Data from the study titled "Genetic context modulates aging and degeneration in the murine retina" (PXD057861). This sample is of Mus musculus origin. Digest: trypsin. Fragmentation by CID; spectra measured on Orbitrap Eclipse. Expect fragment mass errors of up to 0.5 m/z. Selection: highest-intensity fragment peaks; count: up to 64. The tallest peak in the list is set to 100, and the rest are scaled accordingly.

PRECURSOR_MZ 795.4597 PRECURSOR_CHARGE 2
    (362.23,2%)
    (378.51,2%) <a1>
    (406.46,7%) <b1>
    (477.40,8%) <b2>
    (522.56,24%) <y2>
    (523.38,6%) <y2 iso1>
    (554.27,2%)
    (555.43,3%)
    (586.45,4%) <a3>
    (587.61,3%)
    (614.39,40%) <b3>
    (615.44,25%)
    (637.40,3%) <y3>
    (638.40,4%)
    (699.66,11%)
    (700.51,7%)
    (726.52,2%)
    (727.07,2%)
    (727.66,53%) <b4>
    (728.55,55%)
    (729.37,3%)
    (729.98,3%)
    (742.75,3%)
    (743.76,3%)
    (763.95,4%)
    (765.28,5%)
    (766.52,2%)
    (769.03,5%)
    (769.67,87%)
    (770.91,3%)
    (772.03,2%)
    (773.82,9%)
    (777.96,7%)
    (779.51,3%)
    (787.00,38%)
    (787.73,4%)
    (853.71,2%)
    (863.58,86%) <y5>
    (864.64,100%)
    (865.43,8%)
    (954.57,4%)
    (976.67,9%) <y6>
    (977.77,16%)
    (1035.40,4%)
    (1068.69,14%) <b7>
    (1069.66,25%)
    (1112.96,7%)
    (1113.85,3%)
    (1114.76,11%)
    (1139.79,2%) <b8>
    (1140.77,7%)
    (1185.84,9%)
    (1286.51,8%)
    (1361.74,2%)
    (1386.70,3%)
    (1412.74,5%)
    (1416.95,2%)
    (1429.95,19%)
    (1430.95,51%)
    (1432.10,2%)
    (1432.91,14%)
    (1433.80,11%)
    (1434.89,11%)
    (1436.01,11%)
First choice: [+304.2071]-TAHIPEDAK[+304.2071], 0.99
Mods: a TMTpro tag on the N-terminus and a TMTpro tag on K9; Bond coverage: 7 of 8; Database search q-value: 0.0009; Protein's organism: Mus musculus; Residues the ladder does not order: P5-E6